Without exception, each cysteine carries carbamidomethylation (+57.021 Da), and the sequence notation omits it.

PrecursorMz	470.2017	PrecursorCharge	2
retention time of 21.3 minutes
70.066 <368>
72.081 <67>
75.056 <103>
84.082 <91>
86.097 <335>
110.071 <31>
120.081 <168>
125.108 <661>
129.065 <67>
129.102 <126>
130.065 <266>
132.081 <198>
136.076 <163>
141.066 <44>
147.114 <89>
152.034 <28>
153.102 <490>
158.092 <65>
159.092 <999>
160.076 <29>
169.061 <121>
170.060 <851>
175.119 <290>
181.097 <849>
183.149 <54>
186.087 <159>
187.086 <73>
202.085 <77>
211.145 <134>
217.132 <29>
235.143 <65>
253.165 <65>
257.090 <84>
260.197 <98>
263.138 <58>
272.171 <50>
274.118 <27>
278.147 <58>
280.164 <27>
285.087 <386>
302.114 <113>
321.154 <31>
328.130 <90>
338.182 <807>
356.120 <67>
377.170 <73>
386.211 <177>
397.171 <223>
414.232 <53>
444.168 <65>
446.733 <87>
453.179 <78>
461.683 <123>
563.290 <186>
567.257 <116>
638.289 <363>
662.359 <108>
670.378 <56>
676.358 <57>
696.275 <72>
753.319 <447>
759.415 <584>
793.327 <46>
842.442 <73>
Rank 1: WDANDYR
Conf.: almost certain, 99%
PTMs: none
Calculated monoisotopic mass: 938.3882 Da
Error: +0.6 ppm
Intensity explained: 29%
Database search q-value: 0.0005
Protein match: Zinc finger CHCC-type domain-containing protein (PSYICH_LOCUS13291, A0A9P0D2Z2)
Position in protein: 79-85
Organism: Psylliodes chrysocephalus
Neutral mass: 938.389 Da
Order not fixed by the main ion series: N4-D5
Peak annotations: 136.076 = Y immonium | 158.092 = y1-NH3 | 159.092 = W immonium | 175.119 = y1 | 274.118 = a2 | 302.114 = b2 | 321.154 = y2-NH3 | 338.182 = y2 | 461.683 = precursor-NH3++ | 567.257 = y4 | 638.289 = y5 | 753.319 = y6

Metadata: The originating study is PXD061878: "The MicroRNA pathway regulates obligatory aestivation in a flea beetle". The sample derives from Psylliodes chrysocephalus. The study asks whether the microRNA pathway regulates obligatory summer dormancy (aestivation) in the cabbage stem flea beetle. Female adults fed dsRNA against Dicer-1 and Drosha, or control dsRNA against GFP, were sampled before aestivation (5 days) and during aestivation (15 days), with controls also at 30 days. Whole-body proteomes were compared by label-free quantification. The sample: material: whole body, adult females (pool of 4). enzyme=trypsin. Measured on Q Exactive (HCD).